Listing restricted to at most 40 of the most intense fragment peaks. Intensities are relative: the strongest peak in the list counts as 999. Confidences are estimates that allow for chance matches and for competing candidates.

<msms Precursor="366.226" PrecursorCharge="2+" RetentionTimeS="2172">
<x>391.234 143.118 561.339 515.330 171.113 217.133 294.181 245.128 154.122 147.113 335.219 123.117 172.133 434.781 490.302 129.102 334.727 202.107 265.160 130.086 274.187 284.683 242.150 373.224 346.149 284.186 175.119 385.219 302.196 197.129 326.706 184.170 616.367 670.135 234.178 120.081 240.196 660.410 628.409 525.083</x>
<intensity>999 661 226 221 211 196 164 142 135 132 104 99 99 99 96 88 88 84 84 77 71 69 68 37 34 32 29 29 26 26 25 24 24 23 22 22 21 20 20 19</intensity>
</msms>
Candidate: AVAVPFK
Certainty: high
PTMs: none
Molecular formula: C36H58N8O8
Monoisotopic mass: 730.4378 Da
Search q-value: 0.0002
From protein: Glucans biosynthesis protein G (THSYN_12895, A0A2K8U856)
Organism: Candidatus Thiodictyon
Measured neutral mass: 730.437 Da
Labelled peaks: Imm-F 120.081, y1-H2O 129.102, y1-NH3 130.086, a2 143.118, y1 147.113, b2 171.113, int VP 197.129, int PF-CO 217.133, b3 242.150, int PF 245.128, y2 294.181, y3-H2O 373.224, y3 391.234, y4 490.302, y5 561.339, y6 660.410

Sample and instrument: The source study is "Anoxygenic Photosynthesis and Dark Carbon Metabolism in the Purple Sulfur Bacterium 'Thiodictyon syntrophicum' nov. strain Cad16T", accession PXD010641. Taxonomy: Candidatus Thiodictyon syntrophicum str. Cad16. Recorded for this sample: strain: Cad16T; genome: GCA_002813775.1; material: cells from in situ dialysis bag culture; medium: autotrophic Pfennig's medium II; setting: Lake Cadagno chemocline, in situ. Protein digestion was performed with trypsin. Acquired on Q Exactive with HCD.